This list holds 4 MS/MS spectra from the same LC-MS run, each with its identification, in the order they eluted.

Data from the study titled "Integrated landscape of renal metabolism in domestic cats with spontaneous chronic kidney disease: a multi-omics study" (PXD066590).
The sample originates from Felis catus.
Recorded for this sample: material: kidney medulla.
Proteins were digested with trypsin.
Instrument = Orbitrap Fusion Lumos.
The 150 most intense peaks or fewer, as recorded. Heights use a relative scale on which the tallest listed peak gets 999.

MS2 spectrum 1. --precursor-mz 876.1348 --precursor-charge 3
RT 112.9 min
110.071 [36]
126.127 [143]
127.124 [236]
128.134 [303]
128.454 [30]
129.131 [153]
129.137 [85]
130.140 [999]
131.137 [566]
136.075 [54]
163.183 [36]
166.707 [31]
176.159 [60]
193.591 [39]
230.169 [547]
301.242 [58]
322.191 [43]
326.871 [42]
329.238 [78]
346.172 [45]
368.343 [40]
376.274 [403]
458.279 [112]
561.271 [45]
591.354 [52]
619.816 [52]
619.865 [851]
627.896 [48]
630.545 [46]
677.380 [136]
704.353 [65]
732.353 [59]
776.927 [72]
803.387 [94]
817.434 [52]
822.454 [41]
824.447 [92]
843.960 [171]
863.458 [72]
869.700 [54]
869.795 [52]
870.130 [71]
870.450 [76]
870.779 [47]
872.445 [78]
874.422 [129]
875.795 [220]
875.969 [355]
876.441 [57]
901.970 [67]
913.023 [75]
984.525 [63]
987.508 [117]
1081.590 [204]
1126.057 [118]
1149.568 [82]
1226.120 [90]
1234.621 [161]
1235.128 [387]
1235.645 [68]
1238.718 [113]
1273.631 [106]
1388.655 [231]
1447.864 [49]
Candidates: {"[+229.1629]-VENC[+57.0215]AALSGAAN[+0.9840]GK[+229.1629]WFDK[+229.1629]": 0.99}
Precursor mass error: -0.1 ppm; Explained intensity: 68%
Fragment annotation: y1 = 376.274, y4 = 824.447, y5(2+) = 591.354, y6 = 1238.718, y6(2+) = 619.865, y7(2+) = 677.380, y10(2+) = 776.927, y17(2+) = 1149.568, b1 = 329.238, b2 = 458.279, b4 = 732.353, b5 = 803.387, b6 = 874.422, b7 = 987.508, b11 = 1273.631, b12 = 1388.655, b14(2+) = 901.970, b17(2+) = 1126.057, a1 = 301.242, a4 = 704.353, precursor-NH3(3+) = 870.450, cleaved tag = 230.169, tag reporter = 126.127, tag reporter = 127.124, tag reporter = 128.134, tag reporter = 129.131, tag reporter = 129.137, tag reporter = 130.140, tag reporter = 131.137, precursor-NH3(3+)+i = 870.779

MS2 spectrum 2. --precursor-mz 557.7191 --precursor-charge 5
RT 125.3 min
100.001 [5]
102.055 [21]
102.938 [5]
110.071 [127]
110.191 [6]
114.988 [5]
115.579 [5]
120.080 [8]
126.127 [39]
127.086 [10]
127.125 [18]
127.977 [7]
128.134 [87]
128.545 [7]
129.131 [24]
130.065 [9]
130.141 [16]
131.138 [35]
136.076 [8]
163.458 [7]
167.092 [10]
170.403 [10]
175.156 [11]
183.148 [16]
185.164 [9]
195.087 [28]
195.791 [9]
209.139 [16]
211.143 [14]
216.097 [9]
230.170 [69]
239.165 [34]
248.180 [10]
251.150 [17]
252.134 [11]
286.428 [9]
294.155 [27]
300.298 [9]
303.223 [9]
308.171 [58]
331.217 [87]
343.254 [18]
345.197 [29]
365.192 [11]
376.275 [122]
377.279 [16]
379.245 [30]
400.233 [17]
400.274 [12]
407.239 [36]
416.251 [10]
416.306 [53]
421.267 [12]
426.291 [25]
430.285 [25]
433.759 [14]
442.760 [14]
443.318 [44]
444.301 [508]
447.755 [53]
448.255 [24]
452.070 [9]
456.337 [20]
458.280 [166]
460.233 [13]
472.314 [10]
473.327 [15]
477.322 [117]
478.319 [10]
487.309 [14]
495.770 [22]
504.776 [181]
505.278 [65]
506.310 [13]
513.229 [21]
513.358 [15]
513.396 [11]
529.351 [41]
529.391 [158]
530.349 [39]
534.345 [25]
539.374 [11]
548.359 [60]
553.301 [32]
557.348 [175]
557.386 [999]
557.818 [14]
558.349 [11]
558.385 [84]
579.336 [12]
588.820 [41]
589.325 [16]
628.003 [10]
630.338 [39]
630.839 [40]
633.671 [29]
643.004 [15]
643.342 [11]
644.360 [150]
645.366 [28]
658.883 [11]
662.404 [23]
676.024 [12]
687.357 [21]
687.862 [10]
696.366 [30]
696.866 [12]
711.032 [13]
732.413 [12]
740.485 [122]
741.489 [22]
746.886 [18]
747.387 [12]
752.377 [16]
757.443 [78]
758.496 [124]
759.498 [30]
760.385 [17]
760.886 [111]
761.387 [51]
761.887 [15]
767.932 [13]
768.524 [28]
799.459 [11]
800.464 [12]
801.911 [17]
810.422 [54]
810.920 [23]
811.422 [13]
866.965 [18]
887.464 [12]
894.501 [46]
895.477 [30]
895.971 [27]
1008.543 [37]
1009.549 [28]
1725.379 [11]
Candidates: {"[+229.1629]-WIDIHNPATNEVIGHVPLATK[+229.1629] selected as M+1": 0.99}
Explained intensity: 47%
Fragment annotation: y1 = 376.275, y2 = 477.322, y2(2+) = 239.165, y3 = 548.359, y5 = 758.496, b1 = 416.251, b3 = 644.360, b4 = 757.443, b5 = 894.501, b5(2+) = 447.755, b6 = 1008.543, b6(2+) = 504.776, b7(2+) = 553.301, b8(2+) = 588.820, b10(2+) = 696.366, b11(2+) = 760.886, b12(2+) = 810.422, b13(2+) = 866.965, b14(2+) = 895.477, b15(3+) = 643.004, b16(3+) = 676.024, y3-H2O = 530.349, y5-H2O = 740.485, b6-H2O(2+) = 495.770, b9-H2O(2+) = 630.338, b10-H2O(2+) = 687.357, b11-NH3(2+) = 752.377, b12-NH3(2+) = 801.911, int(GH-CO) = 167.092, int(PL-CO) = 183.148, int(GH) = 195.087, int(PL) = 211.143, int(TN) = 216.097, int(IH) = 251.150, int(GHV) = 294.155, int(IGH) = 308.171, int(IHN) = 365.192, int(VIGH) = 407.239, int(PATNE) = 513.229, imm(E) = 102.055, imm(H) = 110.071, cleaved tag = 230.170, tag reporter = 126.127, tag reporter = 127.125, tag reporter = 128.134, tag reporter = 129.131, tag reporter = 130.141, tag reporter = 131.138, y1+i = 377.279, b5(2+)+i = 448.255, b6(2+)+i = 505.278, b8(2+)+i = 589.325, b9-H2O(2+)+i = 630.839, b15(3+)+i = 643.342, b3+i = 645.366, b10-H2O(2+)+i = 687.862, b10(2+)+i = 696.866, y5-H2O+i = 741.489, y5+i = 759.498, b11(2+)+i = 761.387, b11(2+)+2i = 761.887, b12(2+)+i = 810.920, b12(2+)+2i = 811.422, b14(2+)+i = 895.971, b6+i = 1009.549

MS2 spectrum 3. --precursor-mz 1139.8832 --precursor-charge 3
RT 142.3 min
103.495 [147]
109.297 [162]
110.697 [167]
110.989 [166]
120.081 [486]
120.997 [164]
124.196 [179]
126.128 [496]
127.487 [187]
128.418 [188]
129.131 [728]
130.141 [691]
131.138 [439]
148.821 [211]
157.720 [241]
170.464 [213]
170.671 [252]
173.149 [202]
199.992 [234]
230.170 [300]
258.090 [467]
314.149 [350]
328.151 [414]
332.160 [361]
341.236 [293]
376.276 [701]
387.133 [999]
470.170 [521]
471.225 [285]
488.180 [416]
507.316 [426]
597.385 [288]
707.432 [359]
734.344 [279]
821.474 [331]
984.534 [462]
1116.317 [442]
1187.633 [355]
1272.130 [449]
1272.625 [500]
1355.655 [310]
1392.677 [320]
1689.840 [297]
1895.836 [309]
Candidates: {"C[+57.0215]PETLFQPSFIGMESAGIHETTYNSIMK[+229.1629]": 0.90}
Precursor mass error: -0.5 ppm; Explained intensity: 57%
Fragment annotation: y1 = 376.276, y2 = 507.316, y4 = 707.432, y5 = 821.474, y6 = 984.534, b2 = 258.090, b3 = 387.133, b4 = 488.180, b4-H2O = 470.170, int(PSF-H2O) = 314.149, int(PET) = 328.151, int(PSF) = 332.160, imm(F) = 120.081, cleaved tag = 230.170, tag reporter = 126.128, tag reporter = 129.131, tag reporter = 130.141, tag reporter = 131.138

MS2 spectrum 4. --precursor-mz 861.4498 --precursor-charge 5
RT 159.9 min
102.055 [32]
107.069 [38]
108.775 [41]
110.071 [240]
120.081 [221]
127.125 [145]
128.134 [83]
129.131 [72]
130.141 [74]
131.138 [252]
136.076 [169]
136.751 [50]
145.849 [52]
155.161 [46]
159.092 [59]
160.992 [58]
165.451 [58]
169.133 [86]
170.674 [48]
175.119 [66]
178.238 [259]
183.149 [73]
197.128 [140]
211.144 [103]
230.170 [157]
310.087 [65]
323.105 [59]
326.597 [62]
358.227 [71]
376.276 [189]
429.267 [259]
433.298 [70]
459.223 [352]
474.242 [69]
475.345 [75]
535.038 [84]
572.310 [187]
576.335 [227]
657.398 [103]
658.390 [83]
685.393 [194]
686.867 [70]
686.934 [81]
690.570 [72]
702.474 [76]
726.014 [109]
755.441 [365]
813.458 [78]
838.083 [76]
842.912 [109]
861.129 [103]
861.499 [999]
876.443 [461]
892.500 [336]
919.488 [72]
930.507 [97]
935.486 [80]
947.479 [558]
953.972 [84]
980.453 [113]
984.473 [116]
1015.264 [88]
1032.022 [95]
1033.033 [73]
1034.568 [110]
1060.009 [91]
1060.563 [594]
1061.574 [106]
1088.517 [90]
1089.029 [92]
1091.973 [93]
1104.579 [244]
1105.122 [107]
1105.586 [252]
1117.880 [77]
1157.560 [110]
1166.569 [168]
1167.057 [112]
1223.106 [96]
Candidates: {"[+229.1629]-QAFQGDAIPVFDLLILGVGPDGHTC[+57.0215]SLFPDHPLLQER selected as M+1": 0.90}
Explained intensity: 60%
Fragment annotation: y1 = 175.119, y5 = 658.390, y6 = 755.441, y7 = 892.500, y9 = 1104.579, y16(2+) = 953.972, y18(2+) = 1060.009, y19(2+) = 1088.517, y19(3+) = 726.014, y21(2+) = 1166.569, y22(2+) = 1223.106, b1 = 358.227, b2 = 429.267, b3 = 576.335, b6 = 876.443, b7 = 947.479, b8 = 1060.563, y21-H2O(2+) = 1157.560, a7 = 919.488, int(PV-CO) = 169.133, int(IP-CO) = 183.149, int(PV) = 197.128, int(IP) = 211.144, int(PVFD) = 459.223, int(PVFDL) = 572.310, int(PVFDLL) = 685.393, imm(E) = 102.055, imm(H) = 110.071, imm(F) = 120.081, cleaved tag = 230.170, tag reporter = 127.125, tag reporter = 128.134, tag reporter = 129.131, tag reporter = 130.141, tag reporter = 131.138, b8+i = 1061.574, y9+i = 1105.586